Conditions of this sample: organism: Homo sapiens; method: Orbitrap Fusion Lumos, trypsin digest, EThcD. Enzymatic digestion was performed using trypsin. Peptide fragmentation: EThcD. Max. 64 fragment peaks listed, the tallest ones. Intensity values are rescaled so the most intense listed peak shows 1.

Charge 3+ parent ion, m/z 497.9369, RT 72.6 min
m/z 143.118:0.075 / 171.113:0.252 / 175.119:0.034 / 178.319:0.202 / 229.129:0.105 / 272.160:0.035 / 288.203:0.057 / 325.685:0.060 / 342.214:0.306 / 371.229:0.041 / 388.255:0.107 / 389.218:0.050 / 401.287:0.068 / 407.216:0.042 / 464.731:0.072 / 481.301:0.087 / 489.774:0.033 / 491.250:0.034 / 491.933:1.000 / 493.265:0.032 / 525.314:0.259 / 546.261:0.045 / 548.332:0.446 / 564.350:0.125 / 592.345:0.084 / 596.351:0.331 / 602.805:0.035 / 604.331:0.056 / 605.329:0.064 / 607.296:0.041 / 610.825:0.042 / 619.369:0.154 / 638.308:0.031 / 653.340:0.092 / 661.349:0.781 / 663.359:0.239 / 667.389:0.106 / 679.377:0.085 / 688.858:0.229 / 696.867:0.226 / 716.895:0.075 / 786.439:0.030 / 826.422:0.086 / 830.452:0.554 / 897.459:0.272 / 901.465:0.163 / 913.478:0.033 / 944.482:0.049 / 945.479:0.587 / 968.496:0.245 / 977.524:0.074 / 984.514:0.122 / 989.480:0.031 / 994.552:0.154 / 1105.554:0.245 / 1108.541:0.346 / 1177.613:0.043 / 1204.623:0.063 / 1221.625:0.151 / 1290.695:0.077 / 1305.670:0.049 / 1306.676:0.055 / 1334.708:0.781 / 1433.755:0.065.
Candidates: {"VATVHAAYDYLLR": "99%"}
PTMs: none
Formula: C69H106N18O19
Monoisotopic mass: 1490.7882 Da
Intensity explained: 80%
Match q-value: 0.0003
Measured neutral mass: 1490.789 Da
Order taken from the database: none
Assignments: 491.933 -> prec-H2O^3+, 661.349 -> y(11)^2+, 1334.708 -> c(12), 945.479 -> c(9), 830.452 -> c(8), 548.332 -> z(4), 1108.541 -> c(10), 596.351 -> c(6), 897.459 -> z(7), 525.314 -> c(5), 171.113 -> b(2), 968.496 -> z(8), 1105.554 -> z(9), 663.359 -> z(5), 688.858 -> z(12)^2+, 696.867 -> y(12)^2+, 1221.625 -> c(11), 564.350 -> y(4), 984.514 -> y(8), 388.255 -> c(4), 667.389 -> c(7), 653.340 -> z(11)^2+, 826.422 -> z(6), 679.377 -> y(5), 143.118 -> a(2), 464.731 -> b(9)^2+, 401.287 -> y(3), 325.685 -> b(7)^2+, 288.203 -> y(2), 1306.676 -> z(11)+H, 1305.670 -> z(11), 546.261 -> b(10)^2+, 407.216 -> b(8)^2+, 610.825 -> y(10)^2+, 371.229 -> b(4), 602.805 -> b(11)^2+, 272.160 -> b(3), 175.119 -> y(1), 913.478 -> y(7)